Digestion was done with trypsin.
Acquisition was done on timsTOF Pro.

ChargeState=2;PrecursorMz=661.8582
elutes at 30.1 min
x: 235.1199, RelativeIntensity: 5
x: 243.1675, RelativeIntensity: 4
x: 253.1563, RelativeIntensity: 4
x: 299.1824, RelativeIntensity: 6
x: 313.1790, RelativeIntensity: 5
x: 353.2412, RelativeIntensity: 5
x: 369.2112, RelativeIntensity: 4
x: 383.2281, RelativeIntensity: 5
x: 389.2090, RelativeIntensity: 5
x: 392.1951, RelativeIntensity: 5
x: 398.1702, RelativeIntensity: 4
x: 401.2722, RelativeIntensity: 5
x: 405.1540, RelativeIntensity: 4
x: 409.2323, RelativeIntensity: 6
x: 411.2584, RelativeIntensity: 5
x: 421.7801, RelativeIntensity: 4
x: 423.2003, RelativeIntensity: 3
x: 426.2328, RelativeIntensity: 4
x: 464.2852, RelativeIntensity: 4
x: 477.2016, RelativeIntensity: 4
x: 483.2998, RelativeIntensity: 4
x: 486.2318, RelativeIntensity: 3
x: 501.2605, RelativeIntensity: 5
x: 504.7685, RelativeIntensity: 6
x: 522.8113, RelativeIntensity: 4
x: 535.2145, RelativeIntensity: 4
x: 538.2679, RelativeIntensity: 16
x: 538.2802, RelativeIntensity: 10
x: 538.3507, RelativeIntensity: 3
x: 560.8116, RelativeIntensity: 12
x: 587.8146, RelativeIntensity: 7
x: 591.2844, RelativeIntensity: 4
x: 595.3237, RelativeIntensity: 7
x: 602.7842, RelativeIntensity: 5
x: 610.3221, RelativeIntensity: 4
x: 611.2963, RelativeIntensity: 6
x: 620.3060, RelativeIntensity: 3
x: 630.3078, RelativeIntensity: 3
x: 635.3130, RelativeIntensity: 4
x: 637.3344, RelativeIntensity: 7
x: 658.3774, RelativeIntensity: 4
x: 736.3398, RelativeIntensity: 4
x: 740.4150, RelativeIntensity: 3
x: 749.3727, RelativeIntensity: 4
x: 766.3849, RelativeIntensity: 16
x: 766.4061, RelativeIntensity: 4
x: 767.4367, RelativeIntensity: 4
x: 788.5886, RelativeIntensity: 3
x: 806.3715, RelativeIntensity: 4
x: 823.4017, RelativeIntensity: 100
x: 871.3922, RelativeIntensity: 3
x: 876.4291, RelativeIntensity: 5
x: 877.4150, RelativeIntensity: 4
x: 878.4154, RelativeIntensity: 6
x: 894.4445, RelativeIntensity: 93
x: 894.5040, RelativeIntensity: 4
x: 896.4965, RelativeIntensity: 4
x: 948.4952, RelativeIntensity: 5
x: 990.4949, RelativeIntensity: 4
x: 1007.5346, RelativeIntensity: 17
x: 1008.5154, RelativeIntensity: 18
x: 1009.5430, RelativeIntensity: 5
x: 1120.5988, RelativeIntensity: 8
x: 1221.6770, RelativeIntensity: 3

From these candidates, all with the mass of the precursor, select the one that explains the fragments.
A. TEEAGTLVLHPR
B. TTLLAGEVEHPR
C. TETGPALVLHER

Candidate B. Matched b and y ions stand at 2 for A, 10 for B and 1 for C.

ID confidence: 99%
Fragment matches:
* 823.4017 = y7
* 894.4445 = y8
* 1007.5346 = y9
* 766.3849 = y6
* 538.2679 = y4
* 560.8116 = y10++
* 1120.5988 = y10
* 637.3344 = y5
* 409.2323 = y3
* 876.4291 = y8-H2O
* 235.1199 = int(HP)
* 411.2584 = b4-H2O
* 767.4367 = b8-H2O
* 806.3715 = y7-NH3
* 877.4150 = y8-NH3
* 990.4949 = y9-NH3
* 620.3060 = y5-NH3
* 1221.6770 = y11